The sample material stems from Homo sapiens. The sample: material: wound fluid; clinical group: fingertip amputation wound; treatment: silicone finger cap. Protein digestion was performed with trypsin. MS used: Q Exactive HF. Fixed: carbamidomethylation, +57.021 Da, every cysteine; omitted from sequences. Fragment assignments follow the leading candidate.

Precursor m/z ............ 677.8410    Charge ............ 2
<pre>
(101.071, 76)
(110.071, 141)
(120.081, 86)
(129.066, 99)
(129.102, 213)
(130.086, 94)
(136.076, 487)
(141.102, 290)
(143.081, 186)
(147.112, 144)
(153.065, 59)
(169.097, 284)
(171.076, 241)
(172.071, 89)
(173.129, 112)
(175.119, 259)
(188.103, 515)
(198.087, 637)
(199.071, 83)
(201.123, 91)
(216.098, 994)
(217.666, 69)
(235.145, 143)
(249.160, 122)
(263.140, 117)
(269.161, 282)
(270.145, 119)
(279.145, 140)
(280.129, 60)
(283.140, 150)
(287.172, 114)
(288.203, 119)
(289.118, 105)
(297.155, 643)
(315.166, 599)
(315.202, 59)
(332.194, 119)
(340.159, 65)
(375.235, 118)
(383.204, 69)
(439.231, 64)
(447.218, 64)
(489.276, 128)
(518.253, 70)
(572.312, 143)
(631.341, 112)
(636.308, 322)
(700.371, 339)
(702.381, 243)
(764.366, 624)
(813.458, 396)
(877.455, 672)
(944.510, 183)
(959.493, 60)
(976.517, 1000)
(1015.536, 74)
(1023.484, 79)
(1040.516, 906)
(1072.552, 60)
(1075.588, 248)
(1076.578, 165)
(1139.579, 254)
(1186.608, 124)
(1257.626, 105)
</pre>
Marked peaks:
y1	175.12
y2	288.20
y3	375.24
y4	489.28
y5	636.31
y6	764.37
y7	877.46
y7^2	439.23
y8	1040.52
y9	1139.58
b2	216.10
b3	315.17
y5-CH4SO	572.31
y6-CH4SO	700.37
y7-CH4SO	813.46
y8-CH4SO	976.52
y8-NH3	1023.48
y9-CH4SO	1075.59
b2-H2O	198.09
b2-NH3	199.07
b3-H2O	297.16
a2	188.10
a3	287.17
internal TV-CO	173.13
internal TV	201.12
internal VY-CO	235.15
internal VY	263.14
imm(Q)	101.07
imm(Y)	136.08
Leading candidate: NTVYLQM(ox)NSLR (90%)
Modifications: oxidation on M7 | Chemical formula: C57H95N17O19S | Theoretical neutral mass: 1353.6711 Da | Intensity explained: 69%